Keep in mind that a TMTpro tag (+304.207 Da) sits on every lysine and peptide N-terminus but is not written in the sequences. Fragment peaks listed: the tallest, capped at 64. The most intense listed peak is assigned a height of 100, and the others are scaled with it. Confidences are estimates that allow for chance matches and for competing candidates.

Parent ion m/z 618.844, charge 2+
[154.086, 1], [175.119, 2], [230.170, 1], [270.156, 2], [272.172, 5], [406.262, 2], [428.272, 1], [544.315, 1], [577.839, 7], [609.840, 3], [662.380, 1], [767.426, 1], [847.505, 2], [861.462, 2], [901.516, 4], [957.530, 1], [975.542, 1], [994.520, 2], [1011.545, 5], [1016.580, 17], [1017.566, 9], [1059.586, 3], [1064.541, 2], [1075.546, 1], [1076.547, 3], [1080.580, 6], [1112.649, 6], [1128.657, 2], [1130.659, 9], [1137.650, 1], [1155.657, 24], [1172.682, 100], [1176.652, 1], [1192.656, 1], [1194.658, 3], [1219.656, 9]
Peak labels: 175.119 y1; 272.172 y2; 428.272 y3; 406.262 b1; 662.380 b4; 767.426 y7-CH4SO; 901.516 b6-CH4SO; 609.840 p-H2O++
Sequences that fit: {"TQAGM[+15.9949]RPR": "fairly confident"}
PTMs: oxidation on M5
Monoisotopic mass: 1235.6729 Da
Backbone bonds with an ion: 5 of 7
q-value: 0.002
Protein match: Collagen alpha-1(XII) chain (Col12a1, Q60847)
Protein positions: 1292-1299

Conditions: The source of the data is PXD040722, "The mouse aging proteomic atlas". The sample material stems from Mus musculus. Sample conditions: strain: C57BL/6J; genotype: wild type; mixed in run: ages 6, 15, 24 and 30 months. Digestion of the proteins employed trypsin. The mass spectrometer used for acquisition was Orbitrap Fusion Lumos.